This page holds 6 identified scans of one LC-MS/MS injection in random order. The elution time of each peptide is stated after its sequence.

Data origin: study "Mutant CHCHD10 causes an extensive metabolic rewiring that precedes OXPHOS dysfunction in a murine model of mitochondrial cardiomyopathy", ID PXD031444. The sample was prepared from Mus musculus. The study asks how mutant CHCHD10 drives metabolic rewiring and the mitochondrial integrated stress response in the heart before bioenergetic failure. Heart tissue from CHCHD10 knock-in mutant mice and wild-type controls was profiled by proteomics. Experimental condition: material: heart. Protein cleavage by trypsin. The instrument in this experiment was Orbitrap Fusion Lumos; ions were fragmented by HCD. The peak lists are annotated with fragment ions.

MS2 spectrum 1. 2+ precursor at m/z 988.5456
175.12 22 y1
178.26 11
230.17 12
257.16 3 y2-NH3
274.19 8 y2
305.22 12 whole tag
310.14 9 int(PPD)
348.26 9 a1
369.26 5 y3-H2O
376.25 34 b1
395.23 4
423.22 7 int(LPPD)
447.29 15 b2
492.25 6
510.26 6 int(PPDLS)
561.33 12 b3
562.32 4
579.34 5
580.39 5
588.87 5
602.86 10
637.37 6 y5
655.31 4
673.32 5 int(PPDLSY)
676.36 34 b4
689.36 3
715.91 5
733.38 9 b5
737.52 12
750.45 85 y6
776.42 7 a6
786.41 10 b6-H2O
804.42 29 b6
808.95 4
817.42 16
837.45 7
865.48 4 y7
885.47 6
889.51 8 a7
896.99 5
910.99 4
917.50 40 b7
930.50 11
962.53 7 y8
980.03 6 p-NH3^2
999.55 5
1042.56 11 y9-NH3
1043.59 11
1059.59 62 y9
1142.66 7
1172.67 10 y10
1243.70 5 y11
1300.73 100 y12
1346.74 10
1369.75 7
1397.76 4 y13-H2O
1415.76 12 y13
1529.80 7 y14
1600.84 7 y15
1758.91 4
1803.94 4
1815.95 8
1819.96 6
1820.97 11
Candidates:
1) (+304.21)-AANN(+0.98)GALPPDLSYIVR [99%]
Elution time: 76.3 minutes

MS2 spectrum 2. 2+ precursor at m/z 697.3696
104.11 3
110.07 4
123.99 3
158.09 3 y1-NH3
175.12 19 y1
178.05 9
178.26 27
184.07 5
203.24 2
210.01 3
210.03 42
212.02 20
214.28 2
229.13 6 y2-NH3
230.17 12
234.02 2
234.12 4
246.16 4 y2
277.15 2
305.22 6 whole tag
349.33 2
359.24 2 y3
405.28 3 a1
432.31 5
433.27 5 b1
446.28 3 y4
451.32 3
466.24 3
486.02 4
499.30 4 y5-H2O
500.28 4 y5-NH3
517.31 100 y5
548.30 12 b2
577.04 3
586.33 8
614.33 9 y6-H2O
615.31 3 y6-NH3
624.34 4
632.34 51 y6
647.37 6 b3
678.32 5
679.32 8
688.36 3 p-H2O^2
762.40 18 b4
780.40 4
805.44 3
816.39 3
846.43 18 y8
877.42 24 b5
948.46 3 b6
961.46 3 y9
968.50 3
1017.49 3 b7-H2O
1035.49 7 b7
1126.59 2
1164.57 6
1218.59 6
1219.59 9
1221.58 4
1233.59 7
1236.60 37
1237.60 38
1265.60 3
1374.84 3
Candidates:
1) (+304.21)-QDVDN(+0.98)ASLAR [99%]
Elution time: 21.3 minutes

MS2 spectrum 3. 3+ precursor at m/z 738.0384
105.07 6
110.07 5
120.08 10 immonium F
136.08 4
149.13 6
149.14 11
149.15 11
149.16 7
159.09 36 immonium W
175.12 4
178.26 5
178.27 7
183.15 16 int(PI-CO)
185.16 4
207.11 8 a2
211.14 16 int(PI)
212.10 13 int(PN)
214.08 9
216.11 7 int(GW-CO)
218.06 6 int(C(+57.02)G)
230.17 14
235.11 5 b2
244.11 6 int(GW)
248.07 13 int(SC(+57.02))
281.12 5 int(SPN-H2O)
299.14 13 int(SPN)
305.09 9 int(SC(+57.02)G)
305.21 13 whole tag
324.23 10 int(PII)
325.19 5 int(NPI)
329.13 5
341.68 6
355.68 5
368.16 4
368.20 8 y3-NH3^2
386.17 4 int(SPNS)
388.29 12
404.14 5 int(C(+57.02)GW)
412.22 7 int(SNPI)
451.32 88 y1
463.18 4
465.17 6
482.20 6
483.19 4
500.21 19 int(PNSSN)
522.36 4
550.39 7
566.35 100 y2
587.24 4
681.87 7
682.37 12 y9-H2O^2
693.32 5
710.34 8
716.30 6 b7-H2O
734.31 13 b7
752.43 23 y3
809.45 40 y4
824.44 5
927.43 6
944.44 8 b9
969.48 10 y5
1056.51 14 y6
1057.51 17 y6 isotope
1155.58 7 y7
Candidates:
1) FSPNSSNPIIVSC(+57.02)GWDK(+304.21) [99%]
Elution time: 66.5 minutes

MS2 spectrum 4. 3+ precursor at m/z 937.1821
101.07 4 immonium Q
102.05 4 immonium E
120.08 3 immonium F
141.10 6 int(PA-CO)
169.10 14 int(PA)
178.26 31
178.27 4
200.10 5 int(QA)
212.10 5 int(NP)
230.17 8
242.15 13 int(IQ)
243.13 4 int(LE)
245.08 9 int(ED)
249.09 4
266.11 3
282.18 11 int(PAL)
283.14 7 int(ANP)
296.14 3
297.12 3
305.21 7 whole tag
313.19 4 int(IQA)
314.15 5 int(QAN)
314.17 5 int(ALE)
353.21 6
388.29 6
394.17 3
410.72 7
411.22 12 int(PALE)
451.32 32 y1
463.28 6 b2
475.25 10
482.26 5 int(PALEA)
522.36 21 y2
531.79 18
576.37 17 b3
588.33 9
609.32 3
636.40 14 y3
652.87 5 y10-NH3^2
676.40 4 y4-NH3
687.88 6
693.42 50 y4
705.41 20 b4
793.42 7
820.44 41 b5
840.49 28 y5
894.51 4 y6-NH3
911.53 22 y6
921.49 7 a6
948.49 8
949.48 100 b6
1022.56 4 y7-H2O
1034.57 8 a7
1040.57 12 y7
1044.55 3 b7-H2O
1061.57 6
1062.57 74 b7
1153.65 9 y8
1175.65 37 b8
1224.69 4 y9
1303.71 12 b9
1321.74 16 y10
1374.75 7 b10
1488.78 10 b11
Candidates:
1) (+304.21)-GTLEDQ(+0.98)IIQANPALEAFGNAK(+304.21) [99%]
Elution time: 101.1 minutes

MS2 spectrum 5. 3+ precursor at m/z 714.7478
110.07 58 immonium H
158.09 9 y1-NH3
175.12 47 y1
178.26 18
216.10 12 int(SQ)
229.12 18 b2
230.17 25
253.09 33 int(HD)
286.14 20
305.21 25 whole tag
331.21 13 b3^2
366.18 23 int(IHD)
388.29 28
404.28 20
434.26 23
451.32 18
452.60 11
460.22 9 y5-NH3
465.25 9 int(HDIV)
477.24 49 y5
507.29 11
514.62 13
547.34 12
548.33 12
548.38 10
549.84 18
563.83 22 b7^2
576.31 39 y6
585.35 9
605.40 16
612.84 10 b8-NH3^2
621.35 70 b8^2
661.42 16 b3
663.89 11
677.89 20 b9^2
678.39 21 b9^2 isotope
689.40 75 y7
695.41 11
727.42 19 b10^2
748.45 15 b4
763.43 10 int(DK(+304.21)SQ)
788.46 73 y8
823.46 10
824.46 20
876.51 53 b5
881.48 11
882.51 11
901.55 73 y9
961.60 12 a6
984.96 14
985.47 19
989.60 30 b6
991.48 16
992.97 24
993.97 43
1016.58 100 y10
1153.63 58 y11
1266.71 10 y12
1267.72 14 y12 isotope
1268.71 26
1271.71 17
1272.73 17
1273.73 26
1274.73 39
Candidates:
1) LDK(+304.21)SQIHDIVLVGGSTR [99%]
Elution time: 52.5 minutes

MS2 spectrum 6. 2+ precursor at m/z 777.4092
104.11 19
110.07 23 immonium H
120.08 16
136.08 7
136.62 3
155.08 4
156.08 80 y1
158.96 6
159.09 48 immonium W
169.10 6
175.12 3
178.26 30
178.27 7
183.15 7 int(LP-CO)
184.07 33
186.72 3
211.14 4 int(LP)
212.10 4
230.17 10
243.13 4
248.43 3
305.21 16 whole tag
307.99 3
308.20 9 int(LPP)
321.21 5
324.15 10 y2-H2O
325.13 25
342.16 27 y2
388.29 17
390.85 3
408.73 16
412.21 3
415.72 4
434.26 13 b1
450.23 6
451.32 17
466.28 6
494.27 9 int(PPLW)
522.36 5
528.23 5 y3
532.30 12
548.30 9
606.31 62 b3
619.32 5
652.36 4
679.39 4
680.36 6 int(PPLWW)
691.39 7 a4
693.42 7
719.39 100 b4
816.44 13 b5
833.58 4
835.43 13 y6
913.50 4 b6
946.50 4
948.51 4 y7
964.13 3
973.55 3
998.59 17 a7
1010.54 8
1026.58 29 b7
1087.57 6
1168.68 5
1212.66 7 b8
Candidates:
1) (+304.21)-EGDLPPLWWH [99%]
Elution time: 87.3 minutes